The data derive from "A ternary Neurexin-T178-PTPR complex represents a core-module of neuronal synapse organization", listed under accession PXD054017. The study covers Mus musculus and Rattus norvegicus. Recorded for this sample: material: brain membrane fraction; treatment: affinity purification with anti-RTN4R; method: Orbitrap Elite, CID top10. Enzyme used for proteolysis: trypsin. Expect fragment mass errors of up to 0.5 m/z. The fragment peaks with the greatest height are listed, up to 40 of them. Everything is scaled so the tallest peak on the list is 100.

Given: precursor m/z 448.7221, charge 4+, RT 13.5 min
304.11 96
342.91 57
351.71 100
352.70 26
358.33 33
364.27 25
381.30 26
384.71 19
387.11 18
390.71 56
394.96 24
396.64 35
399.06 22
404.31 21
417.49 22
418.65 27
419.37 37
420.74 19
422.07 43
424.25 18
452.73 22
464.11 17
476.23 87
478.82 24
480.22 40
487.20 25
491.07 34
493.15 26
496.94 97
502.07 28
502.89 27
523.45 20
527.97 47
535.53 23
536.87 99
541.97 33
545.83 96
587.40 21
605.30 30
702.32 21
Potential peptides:
1) EGRHPAK(cam)AVSPEGDER	25%
2) EGRH(cam)PAKAVSPEGDER	20%
3) (cam)-EGRHPAKAVSPEGDER	15%
4) E(cam)GRHPAKAVSPEGDER	10%
5) something else	30%
The doubt is over which residue is modified.
Neutral mass: 1790.859 Da
Ion assignments for the first candidate: 304.11 is y2, 417.49 is b7(2+), 419.37 is y3, 452.73 is b8(2+), 476.23 is y4, 480.22 is b4 or y9(2+), 545.83 is b10(2+), 605.30 is y5, 702.32 is y6